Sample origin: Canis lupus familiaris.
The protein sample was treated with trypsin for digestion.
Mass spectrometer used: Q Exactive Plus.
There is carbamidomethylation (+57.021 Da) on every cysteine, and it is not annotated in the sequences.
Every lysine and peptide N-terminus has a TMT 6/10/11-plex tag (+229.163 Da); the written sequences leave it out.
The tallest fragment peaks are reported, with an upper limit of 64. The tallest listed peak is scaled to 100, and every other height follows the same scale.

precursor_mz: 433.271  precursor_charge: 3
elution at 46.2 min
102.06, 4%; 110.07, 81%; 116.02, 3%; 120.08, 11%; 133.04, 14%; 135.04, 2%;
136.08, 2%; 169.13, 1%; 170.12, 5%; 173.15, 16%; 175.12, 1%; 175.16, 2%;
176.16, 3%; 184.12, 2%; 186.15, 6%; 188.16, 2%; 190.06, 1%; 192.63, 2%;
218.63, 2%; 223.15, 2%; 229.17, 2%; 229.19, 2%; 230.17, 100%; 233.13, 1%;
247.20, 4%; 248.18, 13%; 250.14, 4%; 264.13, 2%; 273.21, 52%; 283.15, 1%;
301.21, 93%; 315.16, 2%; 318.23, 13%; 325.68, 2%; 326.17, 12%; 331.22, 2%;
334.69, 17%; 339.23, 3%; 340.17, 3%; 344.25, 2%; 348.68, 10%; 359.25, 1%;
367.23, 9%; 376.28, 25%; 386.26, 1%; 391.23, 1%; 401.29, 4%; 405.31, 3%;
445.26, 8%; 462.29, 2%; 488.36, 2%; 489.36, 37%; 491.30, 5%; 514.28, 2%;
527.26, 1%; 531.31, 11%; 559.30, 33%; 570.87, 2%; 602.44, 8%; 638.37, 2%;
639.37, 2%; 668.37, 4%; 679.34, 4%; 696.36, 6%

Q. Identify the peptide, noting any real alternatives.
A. TNNHILK 0.98

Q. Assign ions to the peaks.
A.
- 376.28: y1
- 489.36: y2
- 602.44: y3
- 331.22: b1
- 445.26: b2
- 559.30: b3
- 696.36: b4
- 348.68: b4 2+
- 359.25: y1-NH3
- 679.34: b4-NH3
- 340.17: b4-NH3 2+
- 531.31: a3
- 668.37: a4
- 110.07: Imm-H
- 230.17: intact tag

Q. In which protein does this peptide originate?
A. Serpin family D member 1 (SERPIND1, A0A8I3PPY1), residues 309 to 315.